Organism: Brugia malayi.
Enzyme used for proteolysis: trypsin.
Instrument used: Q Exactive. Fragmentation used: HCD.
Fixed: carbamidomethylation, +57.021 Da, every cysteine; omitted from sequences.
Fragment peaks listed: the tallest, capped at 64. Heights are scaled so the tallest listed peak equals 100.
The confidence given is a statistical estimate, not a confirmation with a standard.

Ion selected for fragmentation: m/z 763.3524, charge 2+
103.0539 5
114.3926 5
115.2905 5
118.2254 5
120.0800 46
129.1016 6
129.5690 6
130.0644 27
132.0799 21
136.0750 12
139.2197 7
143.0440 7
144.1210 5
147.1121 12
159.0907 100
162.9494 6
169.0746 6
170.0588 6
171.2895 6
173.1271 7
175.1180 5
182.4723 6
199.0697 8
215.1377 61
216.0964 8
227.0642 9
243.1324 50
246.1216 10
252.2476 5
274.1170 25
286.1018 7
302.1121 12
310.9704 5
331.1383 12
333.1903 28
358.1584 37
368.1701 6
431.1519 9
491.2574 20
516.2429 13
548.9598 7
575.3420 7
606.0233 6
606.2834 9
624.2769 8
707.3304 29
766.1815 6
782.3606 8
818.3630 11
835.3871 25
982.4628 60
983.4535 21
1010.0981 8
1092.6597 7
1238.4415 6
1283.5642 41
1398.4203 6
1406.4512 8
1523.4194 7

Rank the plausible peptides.
IEDWFQTDSAWK (99%)

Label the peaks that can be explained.
159.0907 immonium W, 215.1377 a2, 982.4628 y8, 243.1324 b2, 120.0800 immonium F, 1283.5642 y10, 358.1584 b3, 707.3304 y6, 333.1903 y2, 835.3871 y7, 274.1170 int(DW-CO), 491.2574 y4, 147.1121 y1, 302.1121 int(DW), 818.3630 y7-NH3, 606.2834 y5, 431.1519 int(EDW), 129.1016 y1-H2O

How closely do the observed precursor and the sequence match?
Theoretical m/z = 763.3515, thus error = +1.1 ppm.

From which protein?
Electron transfer flavoprotein-ubiquinone oxidoreductase (Bm13945, A0A1I9G0J2), residues 497 to 508 (other genes whose proteins hold it: 1).